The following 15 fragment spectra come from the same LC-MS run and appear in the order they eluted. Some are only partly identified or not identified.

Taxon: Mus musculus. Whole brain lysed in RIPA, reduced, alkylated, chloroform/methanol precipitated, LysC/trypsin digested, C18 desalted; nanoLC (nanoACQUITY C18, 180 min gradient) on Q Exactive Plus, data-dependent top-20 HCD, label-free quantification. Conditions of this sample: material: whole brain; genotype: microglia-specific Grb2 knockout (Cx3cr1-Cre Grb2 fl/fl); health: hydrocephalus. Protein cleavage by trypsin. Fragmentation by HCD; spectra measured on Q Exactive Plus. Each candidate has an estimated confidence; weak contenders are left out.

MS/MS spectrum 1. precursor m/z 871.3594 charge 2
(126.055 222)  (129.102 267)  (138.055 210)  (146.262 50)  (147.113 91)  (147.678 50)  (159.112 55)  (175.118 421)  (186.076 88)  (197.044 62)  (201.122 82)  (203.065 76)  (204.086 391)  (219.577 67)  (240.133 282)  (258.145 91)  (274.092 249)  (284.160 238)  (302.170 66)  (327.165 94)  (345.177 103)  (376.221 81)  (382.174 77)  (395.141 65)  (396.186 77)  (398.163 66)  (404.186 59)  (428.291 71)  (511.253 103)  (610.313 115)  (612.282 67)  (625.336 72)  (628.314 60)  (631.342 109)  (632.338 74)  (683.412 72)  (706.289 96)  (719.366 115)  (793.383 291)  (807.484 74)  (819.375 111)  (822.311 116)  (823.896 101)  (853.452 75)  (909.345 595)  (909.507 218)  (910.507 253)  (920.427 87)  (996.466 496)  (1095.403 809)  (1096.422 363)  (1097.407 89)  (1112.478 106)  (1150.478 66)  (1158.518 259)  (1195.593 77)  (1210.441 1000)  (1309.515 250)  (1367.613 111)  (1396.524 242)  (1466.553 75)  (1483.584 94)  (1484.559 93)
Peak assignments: y1 = 175.118 | y3 = 404.186 | y7 = 822.311 | y8 = 909.345 | y10 = 1095.403 | y11 = 1210.441 | y12 = 1309.515 | y13 = 1396.524 | y14 = 1483.584 | b3 = 258.145 | b4 = 345.177 | y14-NH3 = 1466.553 | b3-H2O = 240.133 | b4-H2O = 327.165
Sequence: GSISSVDGESC(cam)NGSNDR via the M+1 peak, almost certain
Matched intensity: 40% | Cleavages seen: 9 of 16 | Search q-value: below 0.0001 | Protein: TBC1 domain family member 23 (Tbc1d23, Q8K0F1) | Observed mass: 1740.704 Da (M+1 peak)

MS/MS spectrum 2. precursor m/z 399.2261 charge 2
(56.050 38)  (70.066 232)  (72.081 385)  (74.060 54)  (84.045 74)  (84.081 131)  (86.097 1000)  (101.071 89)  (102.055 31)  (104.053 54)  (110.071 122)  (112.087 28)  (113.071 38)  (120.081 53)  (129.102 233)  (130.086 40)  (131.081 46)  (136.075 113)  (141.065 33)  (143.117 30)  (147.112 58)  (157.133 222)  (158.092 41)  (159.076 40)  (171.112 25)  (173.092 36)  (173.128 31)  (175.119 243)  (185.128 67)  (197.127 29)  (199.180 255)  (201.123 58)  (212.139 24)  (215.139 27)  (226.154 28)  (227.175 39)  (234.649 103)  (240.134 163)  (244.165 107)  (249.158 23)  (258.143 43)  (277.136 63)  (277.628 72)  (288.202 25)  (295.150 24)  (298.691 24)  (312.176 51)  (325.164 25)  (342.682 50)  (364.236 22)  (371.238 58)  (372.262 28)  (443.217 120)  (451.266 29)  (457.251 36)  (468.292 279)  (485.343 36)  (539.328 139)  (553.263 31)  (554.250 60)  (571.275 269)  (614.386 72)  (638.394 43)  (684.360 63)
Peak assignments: y1 = 175.119 | y2 = 312.176 | y3 = 443.217 | y5 = 571.275 | y6 = 684.360 | y6++ = 342.682 | b2 = 227.175 | y1-NH3 = 158.092 | y2-NH3 = 295.150 | y5-NH3 = 554.250 | y5-NH3++ = 277.628 | a2 = 199.180 | LA-CO internal = 157.133 | LA internal = 185.128 | imm(L/I) = 86.097 | imm(M) = 104.053 | imm(H) = 110.071 | imm(R-NH3) = 112.087
Sequence: LLAGMHR, highly likely
Matched intensity: 46% | Cleavages seen: 5 of 6 | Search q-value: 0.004 | Protein: GATOR2 complex protein MIOS (Mios, Q8VE19) | Observed mass: 796.438 Da | Peptide ends: one end was not made by the enzyme

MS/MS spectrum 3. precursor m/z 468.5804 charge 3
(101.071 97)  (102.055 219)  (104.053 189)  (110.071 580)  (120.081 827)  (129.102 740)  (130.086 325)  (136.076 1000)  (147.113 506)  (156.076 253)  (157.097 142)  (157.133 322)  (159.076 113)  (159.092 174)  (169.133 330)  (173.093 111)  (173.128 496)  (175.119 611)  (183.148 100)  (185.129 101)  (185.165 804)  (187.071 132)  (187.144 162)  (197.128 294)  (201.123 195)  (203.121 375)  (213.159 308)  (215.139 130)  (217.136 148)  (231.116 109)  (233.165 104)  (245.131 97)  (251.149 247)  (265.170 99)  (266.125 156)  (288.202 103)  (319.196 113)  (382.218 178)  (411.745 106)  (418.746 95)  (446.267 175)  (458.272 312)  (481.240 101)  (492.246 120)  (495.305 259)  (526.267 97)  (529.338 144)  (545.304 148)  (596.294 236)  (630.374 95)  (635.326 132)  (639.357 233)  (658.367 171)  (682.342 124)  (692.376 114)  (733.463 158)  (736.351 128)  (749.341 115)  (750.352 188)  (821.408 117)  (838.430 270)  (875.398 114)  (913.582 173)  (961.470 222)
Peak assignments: y1 = 147.113 | y3 = 319.196 | y5 = 529.338 | y5++ = 265.170 | y9 = 961.470 | y9++ = 481.240 | y11++ = 596.294 | b2 = 213.159 | b8 = 875.398 | y1-H2O = 129.102 | y1-NH3 = 130.086 | y2-NH3 = 201.123 | a2 = 185.165 | imm(M) = 104.053 | imm(H) = 110.071
Sequence: VIMVTGDHPITAK with a sodium ion in place of a proton (+21.982 Da) (unlocalised), about even
Observed mass: 1402.719 Da

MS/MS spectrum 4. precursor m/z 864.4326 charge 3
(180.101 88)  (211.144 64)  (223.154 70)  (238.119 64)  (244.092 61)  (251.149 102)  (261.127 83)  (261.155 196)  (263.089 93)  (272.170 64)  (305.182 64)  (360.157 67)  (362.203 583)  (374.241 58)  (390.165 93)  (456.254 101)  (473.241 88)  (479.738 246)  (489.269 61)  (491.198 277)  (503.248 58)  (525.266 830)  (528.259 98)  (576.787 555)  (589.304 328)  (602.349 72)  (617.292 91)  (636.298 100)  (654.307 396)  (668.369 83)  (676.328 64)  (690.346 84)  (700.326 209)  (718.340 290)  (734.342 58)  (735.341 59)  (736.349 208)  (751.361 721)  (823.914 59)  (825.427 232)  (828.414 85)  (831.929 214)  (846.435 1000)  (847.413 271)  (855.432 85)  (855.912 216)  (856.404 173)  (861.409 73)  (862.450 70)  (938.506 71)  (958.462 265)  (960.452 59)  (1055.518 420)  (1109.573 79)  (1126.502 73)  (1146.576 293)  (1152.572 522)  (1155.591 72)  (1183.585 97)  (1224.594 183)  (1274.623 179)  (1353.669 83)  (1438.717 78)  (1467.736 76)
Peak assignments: y7 = 861.409 | y8 = 958.462 | y8++ = 479.738 | y9 = 1055.518 | y9++ = 528.259 | y10 = 1152.572 | y10++ = 576.787 | b7 = 734.342 | b12 = 1183.585 | b15 = 1438.717 | y3-NH3++ = 180.101 | a12 = 1155.591 | b7 13C = 735.341
Sequence: M(ox)PPAPSHPVGPVPSAPPPPEQMQTK via the M+1 peak, more likely than not
Observed mass: 2590.276 Da (M+1 peak)

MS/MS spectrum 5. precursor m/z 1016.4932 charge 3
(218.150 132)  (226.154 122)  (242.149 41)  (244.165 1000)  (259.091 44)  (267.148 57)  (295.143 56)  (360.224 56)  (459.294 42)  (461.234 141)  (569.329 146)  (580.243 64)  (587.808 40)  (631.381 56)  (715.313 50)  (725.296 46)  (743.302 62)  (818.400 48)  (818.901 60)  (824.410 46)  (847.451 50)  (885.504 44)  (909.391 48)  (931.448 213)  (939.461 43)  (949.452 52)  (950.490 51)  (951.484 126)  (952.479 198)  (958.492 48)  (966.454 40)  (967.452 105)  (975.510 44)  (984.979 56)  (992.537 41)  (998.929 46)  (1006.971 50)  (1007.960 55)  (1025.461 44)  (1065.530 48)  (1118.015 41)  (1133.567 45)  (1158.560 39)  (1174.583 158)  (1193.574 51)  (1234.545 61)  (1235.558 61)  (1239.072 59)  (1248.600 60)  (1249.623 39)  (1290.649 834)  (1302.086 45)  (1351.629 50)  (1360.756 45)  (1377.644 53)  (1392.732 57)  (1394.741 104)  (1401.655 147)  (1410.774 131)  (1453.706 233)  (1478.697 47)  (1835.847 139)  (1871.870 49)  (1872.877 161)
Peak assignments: y2 = 244.165 | y5 = 569.329 | y10++ = 587.808 | b10 = 967.452 | b12 = 1193.574 | b18 = 1871.870 | b19++ = 984.979 | b21++ = 1118.015 | b22++ = 1174.583 | b23++ = 1239.072 | b26++ = 1401.655 | y2-H2O = 226.154 | b10-H2O = 949.452 | a10 = 939.461 | b18 13C = 1872.877
Sequence: TVNSSAAAQHPEYLVSTDPEHLEPIDPK via the M+2 peak, about even
Observed mass: 3046.458 Da (M+2 peak)

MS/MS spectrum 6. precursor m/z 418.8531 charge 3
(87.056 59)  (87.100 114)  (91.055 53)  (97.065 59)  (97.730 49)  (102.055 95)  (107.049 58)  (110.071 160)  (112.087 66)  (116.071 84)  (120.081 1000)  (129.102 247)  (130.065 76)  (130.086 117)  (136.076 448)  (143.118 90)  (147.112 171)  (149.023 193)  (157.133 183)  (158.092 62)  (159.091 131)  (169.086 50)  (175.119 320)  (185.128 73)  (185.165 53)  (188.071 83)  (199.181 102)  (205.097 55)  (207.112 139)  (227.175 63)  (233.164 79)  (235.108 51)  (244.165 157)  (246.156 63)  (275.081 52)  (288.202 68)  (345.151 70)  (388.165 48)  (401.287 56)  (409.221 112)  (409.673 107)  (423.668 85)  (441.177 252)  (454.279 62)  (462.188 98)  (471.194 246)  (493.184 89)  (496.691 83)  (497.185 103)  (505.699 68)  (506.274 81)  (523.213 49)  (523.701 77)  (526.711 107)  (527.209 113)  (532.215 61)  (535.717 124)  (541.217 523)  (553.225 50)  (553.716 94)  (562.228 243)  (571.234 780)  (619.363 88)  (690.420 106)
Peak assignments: y1 = 175.119 | y2 = 246.156 | y3 = 409.221 | y7++ = 471.194 | y8++ = 535.717 | y9++ = 571.234 | b2 = 185.128 | y1-NH3 = 158.092 | y7-H2O++ = 462.188 | y8-H2O++ = 526.711 | y9-H2O++ = 562.228 | a2 = 157.133 | YA-CO internal = 207.112 | YA internal = 235.108 | imm(E) = 102.055 | imm(R-NH3) = 112.087 | imm(F) = 120.081 | imm(Y) = 136.076 | y8-H2O++ 13C = 527.209
Sequence: IAEFAFEYAR plus a calcium ion in place of two protons (+37.947 Da), site not determined, highly likely
Protein: Isocitrate dehydrogenase [NAD] subunit alpha, mitochondrial (Idh3a, Q9D6R2) | Observed mass: 1253.537 Da

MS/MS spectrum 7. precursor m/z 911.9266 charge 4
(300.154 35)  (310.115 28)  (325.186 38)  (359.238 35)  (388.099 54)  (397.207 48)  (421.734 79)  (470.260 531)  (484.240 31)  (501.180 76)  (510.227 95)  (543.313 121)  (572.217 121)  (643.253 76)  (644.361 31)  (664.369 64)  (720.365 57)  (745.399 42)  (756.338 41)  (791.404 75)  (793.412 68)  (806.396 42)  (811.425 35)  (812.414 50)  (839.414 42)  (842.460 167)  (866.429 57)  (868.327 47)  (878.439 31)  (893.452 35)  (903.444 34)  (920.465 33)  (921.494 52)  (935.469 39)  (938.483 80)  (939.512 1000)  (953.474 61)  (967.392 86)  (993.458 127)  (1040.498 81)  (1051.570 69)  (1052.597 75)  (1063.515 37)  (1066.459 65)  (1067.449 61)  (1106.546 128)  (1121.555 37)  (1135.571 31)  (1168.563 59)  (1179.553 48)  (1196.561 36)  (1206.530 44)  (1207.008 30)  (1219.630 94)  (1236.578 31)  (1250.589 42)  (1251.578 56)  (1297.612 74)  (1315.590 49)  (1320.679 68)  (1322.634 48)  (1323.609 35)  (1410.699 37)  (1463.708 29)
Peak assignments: y5 = 543.313 | y6 = 644.361 | y8 = 842.460 | y8++ = 421.734 | y9 = 939.512 | y9++ = 470.260 | y10 = 1052.597 | y34+++ = 1196.561 | b3 = 310.115 | b5 = 510.227 | b7 = 720.365 | b8 = 791.404 | b9 = 878.439 | b10 = 993.458 | b11 = 1106.546 | b12 = 1219.630 | b13 = 1320.679 | b24-NH3++ = 1207.008 | PTT internal = 300.154 | PPTT internal = 397.207 | PLASD internal = 484.240
Sequence: GHDLSPLASDILTN(deam)TSGSMDEGDDYLPPTTPAVEK, about even; alternatively GHDLSPLASDILTNTSGSMDEGDDYLPPTTPAVEK via the M+1 peak, less likely
Either deamidation, or the instrument picked a heavier isotope.
Observed mass: 3643.677 Da

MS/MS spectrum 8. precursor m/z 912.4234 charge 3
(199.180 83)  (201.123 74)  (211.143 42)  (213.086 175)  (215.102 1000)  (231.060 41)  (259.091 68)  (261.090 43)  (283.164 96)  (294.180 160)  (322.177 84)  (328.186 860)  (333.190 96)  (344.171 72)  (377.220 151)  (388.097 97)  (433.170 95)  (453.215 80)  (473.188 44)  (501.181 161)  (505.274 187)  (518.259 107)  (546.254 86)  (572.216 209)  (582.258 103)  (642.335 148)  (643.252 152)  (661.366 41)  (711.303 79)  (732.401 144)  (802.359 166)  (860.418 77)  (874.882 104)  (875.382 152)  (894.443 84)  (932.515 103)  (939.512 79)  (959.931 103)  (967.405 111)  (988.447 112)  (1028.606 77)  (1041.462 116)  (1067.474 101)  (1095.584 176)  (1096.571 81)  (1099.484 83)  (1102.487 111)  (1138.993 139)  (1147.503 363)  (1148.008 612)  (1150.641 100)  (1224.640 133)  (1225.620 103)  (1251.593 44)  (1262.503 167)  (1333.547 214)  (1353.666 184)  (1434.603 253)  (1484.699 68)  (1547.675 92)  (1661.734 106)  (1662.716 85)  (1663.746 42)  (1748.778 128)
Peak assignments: y5 = 505.274 | y6 = 642.335 | y7 = 802.359 | y8 = 988.447 | y9 = 1102.487 | y10 = 1262.503 | y11 = 1333.547 | y12 = 1434.603 | y13 = 1547.675 | y14 = 1661.734 | y15 = 1748.778 | y15++ = 874.882 | y17++ = 959.931 | y18++ = 1041.462 | y20++ = 1147.503 | b2 = 215.102 | b3 = 328.186 | y20-NH3++ = 1138.993 | y22-H2O++ = 1251.593 | LS internal = 201.123 | LP internal = 211.143 | PD internal = 213.086 | PDYG internal = 433.170 | PDYGL internal = 546.254 | y15++ 13C = 875.382 | y20++ 13C = 1148.008
Sequence: DVLLPDYGLSNLTAC(cam)NWC(cam)HGSSVR via the M+1 peak, less likely; alternatively DVLLPDYGLSN(deam)LTAC(cam)NWC(cam)HGSSVR, less likely
Either deamidation, or the instrument picked a heavier isotope.
Observed mass: 2734.248 Da (M+1 peak)

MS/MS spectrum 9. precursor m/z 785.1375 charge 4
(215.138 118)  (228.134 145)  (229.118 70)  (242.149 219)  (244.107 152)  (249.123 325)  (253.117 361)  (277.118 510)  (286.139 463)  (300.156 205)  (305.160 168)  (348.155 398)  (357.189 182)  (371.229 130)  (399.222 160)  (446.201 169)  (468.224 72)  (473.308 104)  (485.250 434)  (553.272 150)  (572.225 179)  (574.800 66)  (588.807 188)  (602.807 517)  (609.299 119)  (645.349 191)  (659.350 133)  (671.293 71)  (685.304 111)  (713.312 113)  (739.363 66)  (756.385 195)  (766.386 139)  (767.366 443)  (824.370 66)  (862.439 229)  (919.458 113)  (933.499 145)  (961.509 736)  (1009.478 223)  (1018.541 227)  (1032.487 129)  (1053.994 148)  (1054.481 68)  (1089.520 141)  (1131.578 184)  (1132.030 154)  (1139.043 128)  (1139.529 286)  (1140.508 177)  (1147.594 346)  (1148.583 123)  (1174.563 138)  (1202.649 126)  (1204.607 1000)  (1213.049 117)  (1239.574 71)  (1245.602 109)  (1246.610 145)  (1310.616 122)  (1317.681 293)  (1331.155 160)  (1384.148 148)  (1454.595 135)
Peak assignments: no assignments
Sequence: unknown
Observed mass: 3136.521 Da

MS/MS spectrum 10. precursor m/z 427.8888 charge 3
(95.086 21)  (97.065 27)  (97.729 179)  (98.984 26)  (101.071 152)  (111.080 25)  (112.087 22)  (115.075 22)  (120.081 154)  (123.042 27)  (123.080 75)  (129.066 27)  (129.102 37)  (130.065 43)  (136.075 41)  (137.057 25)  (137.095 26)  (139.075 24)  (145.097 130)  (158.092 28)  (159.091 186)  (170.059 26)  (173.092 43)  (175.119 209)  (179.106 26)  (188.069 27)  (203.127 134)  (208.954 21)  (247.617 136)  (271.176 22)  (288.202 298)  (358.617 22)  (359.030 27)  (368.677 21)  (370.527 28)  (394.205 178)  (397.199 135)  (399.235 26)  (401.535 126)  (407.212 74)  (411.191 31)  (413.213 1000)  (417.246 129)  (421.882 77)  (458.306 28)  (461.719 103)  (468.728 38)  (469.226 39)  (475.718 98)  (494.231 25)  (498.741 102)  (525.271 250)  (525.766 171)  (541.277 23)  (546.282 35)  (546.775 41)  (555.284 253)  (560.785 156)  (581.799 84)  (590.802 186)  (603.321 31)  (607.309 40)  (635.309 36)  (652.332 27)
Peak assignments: y1 = 175.119 | y2 = 288.202 | y3 = 417.246 | y4 = 603.321 | y7++ = 498.741 | y8++ = 555.284 | y8+++ = 370.527 | y9++ = 590.802 | y9+++ = 394.205 | b2 = 173.092 | y1-NH3 = 158.092 | y2-NH3 = 271.176 | y3-H2O = 399.235 | y8-H2O++ = 546.282 | y8-NH3++ = 546.775 | y9-H2O++ = 581.799 | a2 = 145.097 | prec-H2O+++ = 421.882 | imm(R-NH3) = 112.087 | imm(W) = 159.091
Sequence: TALLELWELR plus a calcium ion in place of two protons (+37.947 Da), site not determined, highly likely
Protein: Spectrin alpha chain, non-erythrocytic 1 (Sptan1, P16546) | Observed mass: 1280.645 Da

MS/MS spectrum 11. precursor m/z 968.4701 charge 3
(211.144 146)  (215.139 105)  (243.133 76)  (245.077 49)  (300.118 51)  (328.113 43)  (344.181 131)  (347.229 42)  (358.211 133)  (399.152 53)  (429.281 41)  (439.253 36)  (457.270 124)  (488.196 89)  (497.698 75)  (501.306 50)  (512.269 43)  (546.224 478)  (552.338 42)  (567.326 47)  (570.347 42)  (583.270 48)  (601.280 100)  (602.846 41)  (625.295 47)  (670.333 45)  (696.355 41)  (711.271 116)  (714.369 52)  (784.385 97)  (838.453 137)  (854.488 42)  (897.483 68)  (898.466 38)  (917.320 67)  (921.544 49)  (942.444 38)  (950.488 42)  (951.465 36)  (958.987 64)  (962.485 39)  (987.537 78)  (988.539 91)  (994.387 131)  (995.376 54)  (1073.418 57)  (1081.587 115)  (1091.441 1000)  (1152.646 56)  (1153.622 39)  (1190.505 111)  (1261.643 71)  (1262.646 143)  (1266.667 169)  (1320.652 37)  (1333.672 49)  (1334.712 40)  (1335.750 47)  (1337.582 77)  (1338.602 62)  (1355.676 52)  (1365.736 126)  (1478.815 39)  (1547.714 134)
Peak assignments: y6 = 711.271 | y9 = 994.387 | y9++ = 497.698 | y10 = 1091.441 | y10++ = 546.224 | y11 = 1190.505 | y12 = 1337.582 | y14 = 1547.714 | b2 = 245.077 | b5 = 488.196 | b6 = 601.280 | b7 = 714.369 | b15 = 1355.676 | y27-H2O++ = 1320.652 | b3-H2O = 328.113 | b4-H2O = 399.152 | b6-H2O = 583.270 | b7-H2O = 696.355 | PL internal = 211.144 | PLF internal = 358.211
Sequence: DETAALLNSAGLGAAPLFVPPADC(cam)SSSDR via the M+1 peak, highly likely
Matched intensity: 50% | Cleavages seen: 10 of 28 | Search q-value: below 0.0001 | Protein: Immunity-related GTPase family Q protein (Irgq, Q8VIM9) | Observed mass: 2902.388 Da (M+1 peak)

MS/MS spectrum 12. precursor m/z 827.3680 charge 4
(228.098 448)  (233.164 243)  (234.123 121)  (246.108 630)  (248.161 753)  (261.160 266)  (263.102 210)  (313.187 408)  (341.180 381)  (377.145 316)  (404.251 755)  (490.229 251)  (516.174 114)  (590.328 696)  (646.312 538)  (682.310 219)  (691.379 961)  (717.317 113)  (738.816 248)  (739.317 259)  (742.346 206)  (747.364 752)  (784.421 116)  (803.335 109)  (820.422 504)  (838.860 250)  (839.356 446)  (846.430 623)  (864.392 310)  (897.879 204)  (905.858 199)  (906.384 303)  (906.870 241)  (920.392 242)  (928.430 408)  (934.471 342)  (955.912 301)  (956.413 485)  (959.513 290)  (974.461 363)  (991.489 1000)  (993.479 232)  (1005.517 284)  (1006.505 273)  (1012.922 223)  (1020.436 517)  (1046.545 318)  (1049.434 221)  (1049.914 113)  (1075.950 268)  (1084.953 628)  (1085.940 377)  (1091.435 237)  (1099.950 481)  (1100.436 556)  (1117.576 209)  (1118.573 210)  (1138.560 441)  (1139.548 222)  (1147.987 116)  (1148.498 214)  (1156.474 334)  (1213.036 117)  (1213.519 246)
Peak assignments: y2 = 248.161 | y4 = 404.251 | y5 = 590.328 | y6 = 691.379 | y7 = 820.422 | y8 = 934.471 | y9 = 991.489 | y10 = 1138.560 | y18++ = 1049.434 | y19++ = 1099.950 | y21++ = 1213.036 | b3 = 246.108 | y9-NH3 = 974.461 | y19-NH3++ = 1091.435 | y20-NH3++ = 1147.987 | b3-H2O = 228.098 | b4-H2O = 341.180 | b7-H2O = 717.317 | b8-H2O = 864.392 | IF-CO internal = 233.164 | IF internal = 261.160 | FD internal = 263.102 | FDN internal = 377.145 | IFDN internal = 490.229 | y20-NH3++ 13C = 1148.498
Sequence: SGTIFDNFLITNDEAYAEEFGNETWGVTK plus a potassium ion in place of a proton (+37.956 Da), site not determined, about even
Observed mass: 3305.443 Da

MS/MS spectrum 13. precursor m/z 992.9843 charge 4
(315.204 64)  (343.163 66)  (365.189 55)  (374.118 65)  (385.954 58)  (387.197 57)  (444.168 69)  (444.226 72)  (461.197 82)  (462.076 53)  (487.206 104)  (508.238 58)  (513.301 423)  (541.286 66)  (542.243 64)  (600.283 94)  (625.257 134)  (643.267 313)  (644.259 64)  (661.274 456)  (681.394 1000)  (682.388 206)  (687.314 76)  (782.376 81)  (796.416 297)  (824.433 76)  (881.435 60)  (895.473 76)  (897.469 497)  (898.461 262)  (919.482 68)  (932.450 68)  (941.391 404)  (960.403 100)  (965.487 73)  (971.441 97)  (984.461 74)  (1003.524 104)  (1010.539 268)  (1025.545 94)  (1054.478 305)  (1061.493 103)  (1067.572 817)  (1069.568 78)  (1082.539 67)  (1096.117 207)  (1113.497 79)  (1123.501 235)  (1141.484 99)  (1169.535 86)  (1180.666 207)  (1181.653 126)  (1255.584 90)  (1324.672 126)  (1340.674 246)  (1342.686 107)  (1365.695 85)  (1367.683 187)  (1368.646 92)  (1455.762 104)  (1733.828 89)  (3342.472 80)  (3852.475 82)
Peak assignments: y3 = 315.204 | y5 = 513.301 | y7 = 681.394 | y8 = 796.416 | y9 = 897.469 | y10 = 1010.539 | y11 = 1067.572 | y12 = 1180.666 | y13 = 1340.674 | b5 = 461.197 | b7 = 661.274 | y25-NH3++ = 1324.672 | b5-NH3 = 444.168 | b7-H2O = 643.267 | b7-NH3 = 644.259 | DEE internal = 374.118 | LC(cam)LG internal = 444.226
Sequence: SSSQAEAPPGSDSTNNALSLLDEELLC(cam)LGLTDPAPTAPK via the M+2 peak, more likely than not; alternatively SSSQAEAPPGSDSTNN(deam)ALSLLDEELLC(cam)LGLTDPAPTAPK via the M+1 peak, less likely; alternatively SSSQAEAPPGSDSTN(deam)NALSLLDEELLC(cam)LGLTDPAPTAPK via the M+1 peak, less likely
Either deamidation, or the instrument picked a heavier isotope.
Protein: ADP-ribosylation factor-binding protein GGA3 (Gga3, Q8BMI3) | Observed mass: 3967.908 Da (M+2 peak)

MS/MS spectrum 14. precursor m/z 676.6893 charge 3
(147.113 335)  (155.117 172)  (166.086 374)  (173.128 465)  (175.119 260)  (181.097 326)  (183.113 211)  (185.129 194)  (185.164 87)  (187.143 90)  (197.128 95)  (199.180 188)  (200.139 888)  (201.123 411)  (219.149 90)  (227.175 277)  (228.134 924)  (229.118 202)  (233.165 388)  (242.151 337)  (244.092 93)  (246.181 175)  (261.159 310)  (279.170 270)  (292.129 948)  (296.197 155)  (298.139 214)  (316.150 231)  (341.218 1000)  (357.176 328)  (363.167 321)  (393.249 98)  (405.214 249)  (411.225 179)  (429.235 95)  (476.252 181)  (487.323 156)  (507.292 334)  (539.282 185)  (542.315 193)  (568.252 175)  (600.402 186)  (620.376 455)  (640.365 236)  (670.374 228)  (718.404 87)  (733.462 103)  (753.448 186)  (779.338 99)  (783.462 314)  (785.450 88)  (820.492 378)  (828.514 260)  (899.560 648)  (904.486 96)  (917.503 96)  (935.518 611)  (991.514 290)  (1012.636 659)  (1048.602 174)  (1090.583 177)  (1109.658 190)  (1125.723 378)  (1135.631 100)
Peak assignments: y1 = 147.113 | y2 = 246.181 | y3 = 393.249 | y3++ = 197.128 | y4 = 507.292 | y5 = 620.376 | y6 = 733.462 | y7 = 820.492 | y8 = 935.518 | y9 = 1048.602 | y10 = 1135.631 | b2 = 292.129 | b3 = 363.167 | b4 = 476.252 | b7 = 779.338 | y8-H2O = 917.503 | SLD-H2O internal = 298.139 | SLD internal = 316.150 | LLN internal = 341.218 | LSLD internal = 429.235
Sequence: YQALMDGLSLDSLLNFVK via the M+1 peak, almost certain
Matched intensity: 33% | Cleavages seen: 14 of 17 | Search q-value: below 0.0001 | Protein: Nardilysin (Nrdc, Q8BHG1) | Observed mass: 2027.046 Da (M+1 peak)

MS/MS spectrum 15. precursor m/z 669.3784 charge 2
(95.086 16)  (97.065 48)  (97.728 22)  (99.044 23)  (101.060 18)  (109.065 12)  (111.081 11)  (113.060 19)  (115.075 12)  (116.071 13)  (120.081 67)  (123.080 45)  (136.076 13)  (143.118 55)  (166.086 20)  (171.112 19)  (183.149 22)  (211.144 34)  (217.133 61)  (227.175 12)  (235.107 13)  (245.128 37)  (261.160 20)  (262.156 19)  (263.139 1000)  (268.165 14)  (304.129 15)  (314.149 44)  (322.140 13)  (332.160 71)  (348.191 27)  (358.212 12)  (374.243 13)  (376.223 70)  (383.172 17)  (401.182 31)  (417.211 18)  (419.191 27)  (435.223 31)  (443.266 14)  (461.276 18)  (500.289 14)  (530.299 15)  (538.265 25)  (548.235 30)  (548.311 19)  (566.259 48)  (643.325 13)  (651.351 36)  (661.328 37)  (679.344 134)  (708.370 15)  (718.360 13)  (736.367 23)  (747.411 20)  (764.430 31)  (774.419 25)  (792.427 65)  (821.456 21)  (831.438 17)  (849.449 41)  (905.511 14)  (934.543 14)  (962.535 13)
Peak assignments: y1 = 166.086 | y2 = 263.139 | y3 = 376.223 | b2 = 171.112 | b3 = 268.165 | b7 = 736.367 | b8 = 849.449 | b9 = 962.535 | y2-H2O = 245.128 | y3-H2O = 358.212 | y8-H2O = 905.511 | b7-H2O = 718.360 | b8-H2O = 831.438 | a2 = 143.118 | a7 = 708.370 | a8 = 821.456 | a9 = 934.543 | LP-CO internal = 183.149 | LP internal = 211.144 | LI internal = 227.175 | FS internal = 235.107 | FL internal = 261.160 | FSS-H2O internal = 304.129 | PFS-H2O internal = 314.149 | FSS internal = 322.140 | PFS internal = 332.160 | SFL internal = 348.191 | FLI internal = 374.243 | PFSS internal = 419.191 | SSFL internal = 435.223 | SFLI internal = 461.276 | PFSSF internal = 566.259 | PFSSFL internal = 679.344 | imm(F) = 120.081
Sequence: GLPFSSFLILPF, almost certain
Matched intensity: 73% | Cleavages seen: 7 of 11 | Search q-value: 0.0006 | Protein: Ephexin-1 (Ngef, Q8CHT1) | Observed mass: 1336.742 Da | Peptide ends: one end was not made by the enzyme